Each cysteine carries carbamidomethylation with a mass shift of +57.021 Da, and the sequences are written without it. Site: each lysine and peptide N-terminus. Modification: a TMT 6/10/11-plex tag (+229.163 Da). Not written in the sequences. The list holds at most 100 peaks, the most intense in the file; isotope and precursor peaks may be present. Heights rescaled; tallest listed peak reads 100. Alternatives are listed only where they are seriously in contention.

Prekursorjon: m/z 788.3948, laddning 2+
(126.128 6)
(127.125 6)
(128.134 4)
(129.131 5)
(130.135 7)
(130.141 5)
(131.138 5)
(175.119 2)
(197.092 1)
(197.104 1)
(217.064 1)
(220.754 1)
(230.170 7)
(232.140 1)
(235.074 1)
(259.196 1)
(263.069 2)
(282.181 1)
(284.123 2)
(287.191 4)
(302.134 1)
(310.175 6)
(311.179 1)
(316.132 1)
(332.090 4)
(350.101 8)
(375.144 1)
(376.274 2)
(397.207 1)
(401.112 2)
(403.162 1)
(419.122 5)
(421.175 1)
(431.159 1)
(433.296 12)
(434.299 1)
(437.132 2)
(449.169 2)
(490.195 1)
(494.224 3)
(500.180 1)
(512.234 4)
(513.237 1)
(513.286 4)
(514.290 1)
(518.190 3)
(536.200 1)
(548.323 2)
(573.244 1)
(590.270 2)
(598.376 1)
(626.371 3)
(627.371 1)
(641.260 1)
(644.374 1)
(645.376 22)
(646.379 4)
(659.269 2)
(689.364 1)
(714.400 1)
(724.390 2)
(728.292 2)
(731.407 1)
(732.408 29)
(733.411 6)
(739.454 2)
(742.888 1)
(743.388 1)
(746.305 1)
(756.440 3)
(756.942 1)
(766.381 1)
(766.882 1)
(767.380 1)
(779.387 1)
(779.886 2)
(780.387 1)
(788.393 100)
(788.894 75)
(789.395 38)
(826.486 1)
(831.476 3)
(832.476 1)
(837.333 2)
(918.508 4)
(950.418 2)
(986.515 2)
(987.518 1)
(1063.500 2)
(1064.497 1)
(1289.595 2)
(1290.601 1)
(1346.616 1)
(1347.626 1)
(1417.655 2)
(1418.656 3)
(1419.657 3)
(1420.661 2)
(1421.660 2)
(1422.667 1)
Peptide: GPEIISCPTCGR
Confidence: 99%
Calculated monoisotopic mass: 1574.7748 Da
Bonds covered: 8 of 11
Source protein: 4-hydroxy-3-methylbut-2-en-1-yl diphosphate synthase (flavodoxin) (ispG, A0A6M4XEH2)
Neutral mass: 1574.775 Da
Order taken from the database: P2-E3, P8-C10
Fragment ions:
175.119,y1
232.140,y2
590.270,y5
837.333,y7
950.418,y8
1063.500,y9
1289.595,y11
287.191,b1
513.286,b3
626.371,b4
739.454,b5
826.486,b6
986.515,b7
375.144,y3-NH3
573.244,y5-NH3
259.196,a1
598.376,a4
779.387,precursor-H2O++
779.886,precursor-NH3++
788.393,precursor++
230.170,intact tag
126.128,reporter ion
127.125,reporter ion
128.134,reporter ion
129.131,reporter ion
130.135,reporter ion
130.141,reporter ion
131.138,reporter ion
514.290,b3 M+1
627.371,b4 M+1
780.387,precursor-NH3++ M+1
788.894,precursor++ M+1
789.395,precursor++ M+2
987.518,b7 M+1
1064.497,y9 M+1
1290.601,y11 M+1

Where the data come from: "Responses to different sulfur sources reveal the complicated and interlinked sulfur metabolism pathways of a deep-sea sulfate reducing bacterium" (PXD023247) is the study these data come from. The sample comes from Oceanidesulfovibrio marinus. Sample details: run type: fraction series; strain: CS1; material: cells. The peptides come from proteins digested with trypsin. Measured on Q Exactive Plus (HCD).